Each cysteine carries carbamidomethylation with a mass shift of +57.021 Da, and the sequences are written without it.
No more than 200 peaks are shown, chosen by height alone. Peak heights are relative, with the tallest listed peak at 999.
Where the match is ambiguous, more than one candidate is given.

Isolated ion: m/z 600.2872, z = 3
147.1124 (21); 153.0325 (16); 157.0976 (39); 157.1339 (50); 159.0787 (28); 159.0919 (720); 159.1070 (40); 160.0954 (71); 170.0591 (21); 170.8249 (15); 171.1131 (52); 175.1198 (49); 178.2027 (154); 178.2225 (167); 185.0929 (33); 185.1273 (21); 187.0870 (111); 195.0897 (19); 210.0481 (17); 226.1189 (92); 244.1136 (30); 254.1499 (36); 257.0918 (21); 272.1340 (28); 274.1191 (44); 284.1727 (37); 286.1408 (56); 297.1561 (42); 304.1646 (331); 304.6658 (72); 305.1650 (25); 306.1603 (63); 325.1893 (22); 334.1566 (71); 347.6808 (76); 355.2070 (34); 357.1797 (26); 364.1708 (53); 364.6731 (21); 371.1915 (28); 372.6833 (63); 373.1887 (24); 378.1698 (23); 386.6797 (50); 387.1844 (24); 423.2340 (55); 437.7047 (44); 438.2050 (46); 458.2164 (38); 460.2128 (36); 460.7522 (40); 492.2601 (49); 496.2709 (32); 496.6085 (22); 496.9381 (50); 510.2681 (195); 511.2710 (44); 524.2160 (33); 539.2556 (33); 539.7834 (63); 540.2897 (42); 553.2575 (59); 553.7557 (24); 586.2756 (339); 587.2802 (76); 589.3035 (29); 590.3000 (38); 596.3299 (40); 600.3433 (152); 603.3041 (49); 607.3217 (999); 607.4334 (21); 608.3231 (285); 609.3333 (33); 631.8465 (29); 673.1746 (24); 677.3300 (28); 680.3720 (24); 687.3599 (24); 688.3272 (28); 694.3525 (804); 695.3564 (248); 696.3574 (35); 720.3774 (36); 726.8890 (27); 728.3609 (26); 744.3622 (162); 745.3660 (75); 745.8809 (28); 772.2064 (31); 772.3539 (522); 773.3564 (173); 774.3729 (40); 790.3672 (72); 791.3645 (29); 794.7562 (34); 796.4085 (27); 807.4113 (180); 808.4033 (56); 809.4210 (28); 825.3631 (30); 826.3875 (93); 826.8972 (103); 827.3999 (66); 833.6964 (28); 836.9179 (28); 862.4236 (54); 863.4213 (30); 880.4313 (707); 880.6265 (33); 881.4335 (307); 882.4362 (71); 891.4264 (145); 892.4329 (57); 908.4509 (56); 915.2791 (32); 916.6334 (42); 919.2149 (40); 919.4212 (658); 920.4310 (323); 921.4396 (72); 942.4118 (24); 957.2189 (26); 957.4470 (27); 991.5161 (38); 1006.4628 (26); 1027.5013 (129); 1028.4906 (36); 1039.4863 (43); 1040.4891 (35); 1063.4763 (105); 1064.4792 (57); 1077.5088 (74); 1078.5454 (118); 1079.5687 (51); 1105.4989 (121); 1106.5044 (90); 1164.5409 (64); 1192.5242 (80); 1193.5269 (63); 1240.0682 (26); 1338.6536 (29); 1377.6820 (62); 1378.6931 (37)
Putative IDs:
1. DRWQWFWSPSTFR | very strong
Mods: none; Formula: C87H111N23O20; Theoretical neutral mass: 1797.8376 Da; Mass error: +1.2 ppm; Share of listed intensity explained: 69%; Cleavages seen: 10 of 12; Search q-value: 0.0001; Stretches of unproven order: D1-R2, T11-F12
Fragment annotation: 157.0976 internal SP-CO, 159.0919 Imm-W, 160.0954 Imm-W+i, 175.1198 y(1), 185.0929 internal SP, 272.1340 b(2), 274.1191 internal WS, 304.1646 y(5)^2, 304.6658 y(5)^2+i, 305.1650 y(5)^2+2i, 306.1603 internal WF-CO, 334.1566 internal WF, 347.6808 y(6)^2, 378.1698 b(5)-NH3^2, 386.6797 b(5)^2, 387.1844 b(5)^2+i, 423.2340 y(3), 458.2164 b(3), 460.2128 b(6)^2, 492.2601 y(4)-H2O, 510.2681 y(4), 511.2710 y(4)+i, 553.2575 b(7)^2, 553.7557 b(7)^2+i, 586.2756 b(4), 587.2802 b(4)+i, 589.3035 y(5)-H2O, 590.3000 y(5)-NH3, 607.3217 y(5), 608.3231 y(5)+i, 677.3300 y(6)-NH3, 694.3525 y(6), 695.3564 y(6)+i, 696.3574 y(6)+2i, 744.3622 a(5), 745.3660 a(5)+i, 772.3539 b(5), 773.3564 b(5)+i, 862.4236 y(7)-H2O, 863.4213 y(7)-H2O+i, 880.4313 y(7), 881.4335 y(7)+i, 882.4362 y(7)+2i, 891.4264 a(6), 892.4329 a(6)+i, 919.4212 b(6), 920.4310 b(6)+i, 921.4396 b(6)+2i, 1027.5013 y(8), 1077.5088 a(7), 1105.4989 b(7), 1106.5044 b(7)+i, 1164.5409 a(8), 1192.5242 b(8), 1193.5269 b(8)+i
Probably mixed in: VADALTLAVGHVDDMPQALSALSDLHAHK, charge 5, m/z 599.91; its peaks: 147.1124 y(1), 171.1131 b(2), 284.1727 y(2), 286.1408 b(3), 355.2070 y(3), 357.1797 b(4), 720.3774 y(6), 807.4113 y(7)

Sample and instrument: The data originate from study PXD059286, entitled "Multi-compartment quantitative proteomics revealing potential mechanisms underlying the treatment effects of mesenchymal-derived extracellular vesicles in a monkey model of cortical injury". The sample derives from Macaca mulatta. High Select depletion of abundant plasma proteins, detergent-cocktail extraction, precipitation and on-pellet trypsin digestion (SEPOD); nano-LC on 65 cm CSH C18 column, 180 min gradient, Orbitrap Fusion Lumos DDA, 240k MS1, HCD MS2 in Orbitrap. Experimental condition: material: depleted plasma; health: cortical injury of primary motor cortex; time: 14 days after injury (before second infusion). The sample was digested using trypsin. Instrument: Orbitrap Fusion Lumos (fragmentation by HCD).